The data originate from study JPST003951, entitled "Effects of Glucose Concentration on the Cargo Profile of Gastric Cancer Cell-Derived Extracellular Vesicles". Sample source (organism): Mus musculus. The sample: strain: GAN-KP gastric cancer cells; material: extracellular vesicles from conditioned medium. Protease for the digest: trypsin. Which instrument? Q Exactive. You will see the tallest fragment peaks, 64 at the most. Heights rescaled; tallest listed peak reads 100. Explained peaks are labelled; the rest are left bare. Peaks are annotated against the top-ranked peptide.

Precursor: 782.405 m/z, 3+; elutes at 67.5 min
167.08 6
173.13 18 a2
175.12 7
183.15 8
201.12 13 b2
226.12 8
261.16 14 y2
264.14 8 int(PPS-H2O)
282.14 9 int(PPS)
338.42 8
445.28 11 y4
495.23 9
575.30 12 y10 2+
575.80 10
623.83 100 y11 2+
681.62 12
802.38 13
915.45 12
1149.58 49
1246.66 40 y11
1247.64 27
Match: SLIEQC[Carbamidomethyl]SAPLPPSIFMELANK
Probability correct: 0.90
Modified residues: carbamidomethylation on C6
Elemental formula: C104H169N25O32S2
Explained intensity: 57%
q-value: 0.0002
Protein match: Farnesyl pyrophosphate synthase (Fdps, Q920E5)
Observed mass: 2344.193 Da
Order not shown by the fragments: S1-L2, I3-L10, P12-E17, L18-A19, N20-K21